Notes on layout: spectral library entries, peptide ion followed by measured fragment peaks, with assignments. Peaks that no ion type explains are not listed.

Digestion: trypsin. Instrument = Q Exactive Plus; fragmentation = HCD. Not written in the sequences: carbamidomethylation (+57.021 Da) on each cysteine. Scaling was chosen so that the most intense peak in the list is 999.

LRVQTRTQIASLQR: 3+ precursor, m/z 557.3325
pk 157.132 109 = int IA-CO
pk 158.092 195 = y1-NH3
pk 159.075 125 = int AS
pk 173.127 100 = int SL-CO
pk 175.118 999 = y1
pk 185.127 97 = int IA
pk 200.138 77 = int VQ-CO
pk 201.122 143 = int SL
pk 228.134 84 = int VQ
pk 253.165 504 = b2-NH3
pk 270.191 134 = b2
pk 286.149 117 = y2-NH3
pk 377.740 109 = b6++
pk 419.250 95 = b7-H2O++
pk 419.746 80 = b7-NH3++
pk 428.260 80 = b7++
pk 483.775 109 = b8-NH3++
pk 492.289 94 = b8++
pk 497.318 101 = b4
pk 503.292 279 = y4
pk 519.635 79 = y13+++
pk 540.317 79 = b9-NH3++
pk 548.828 99 = b9++
pk 551.328 159 = precursor-H2O+++
pk 574.329 675 = y5
pk 584.351 100 = b10++
pk 584.853 109 = b10++ isotope
pk 587.338 108 = y10++
pk 618.860 184 = b11-H2O++
pk 627.867 371 = b11++
pk 651.366 298 = y11++
pk 684.409 381 = b12++
pk 687.414 347 = y6
pk 700.899 792 = y12++
pk 701.403 819 = y12++ isotope
pk 737.442 145 = b6-NH3
pk 748.435 428 = b13++
pk 770.438 268 = y13-NH3++
pk 815.467 118 = y7
pk 916.522 178 = y8
pk 966.541 237 = b8-NH3
Reliability: 0.99

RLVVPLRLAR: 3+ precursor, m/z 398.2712
pk 86.097 999 = imm L/I
pk 112.087 138 = imm R-NH3
pk 157.108 96 = y1-H2O
pk 158.091 40 = y1-NH3
pk 175.118 251 = y1
pk 183.148 138 = int PL-CO
pk 185.164 155 = int LV-CO
pk 197.128 31 = int VP
pk 211.143 121 = int PL
pk 213.159 82 = int LV
pk 246.155 62 = y2
pk 249.660 30 = y4-NH3++
pk 253.165 31 = b2-NH3
pk 270.190 58 = b2
pk 283.192 30 = b5++
pk 310.210 47 = int VPL
pk 341.264 74 = a3
pk 352.234 35 = b3-NH3
pk 354.729 147 = y6-NH3++
pk 359.238 155 = y3
pk 363.241 40 = y6++
pk 369.259 301 = b3
pk 392.594 709 = precursor-NH3+++
pk 412.774 78 = y7++
pk 417.784 69 = b7++
pk 440.334 87 = a4
pk 451.301 77 = b4-NH3
pk 462.308 194 = y8++
pk 468.328 406 = b4
pk 498.314 169 = y4-NH3
pk 510.343 61 = y9-NH3++
pk 518.851 389 = y9++
pk 611.396 123 = y5-NH3
pk 678.464 40 = b6
pk 708.447 261 = y6-NH3
pk 725.470 40 = y6
pk 807.512 53 = y7-NH3
Reliability: 0.99

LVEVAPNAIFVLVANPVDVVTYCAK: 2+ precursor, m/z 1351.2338
pk 185.164 299 = a2
pk 201.122 156 = y2-NH3
pk 213.158 424 = b2
pk 218.149 85 = y2
pk 283.138 999 = int APN
pk 284.195 137 = int LVA
pk 300.154 248 = int EVA
pk 328.186 153 = int VEV
pk 342.201 604 = b3
pk 378.178 318 = y3
pk 382.207 229 = int VAPN
pk 396.222 655 = int PNAI
pk 399.223 191 = int VEVA
pk 411.222 132 = int PVDV
pk 413.235 413 = int VDVV
pk 441.270 255 = b4
pk 484.310 162 = a5
pk 512.306 249 = b5
pk 541.243 149 = y4
pk 543.291 444 = int PNAIF
pk 642.284 497 = y5
pk 741.353 366 = y6
pk 776.410 84 = b8-H2O
pk 777.410 135 = b8-NH3
pk 794.435 327 = b8
pk 840.420 446 = y7
pk 890.495 101 = b9-NH3
pk 907.514 163 = b9
pk 955.449 230 = y8
pk 956.451 244 = y8 isotope
pk 1037.568 80 = b10-NH3
pk 1038.554 111 = y19-NH3++
pk 1054.583 170 = b10
pk 1151.569 858 = y10
pk 1265.618 314 = y11
pk 1266.612 378 = y11 isotope
pk 1336.651 363 = y12
pk 1647.837 291 = y15
Reliability: 0.99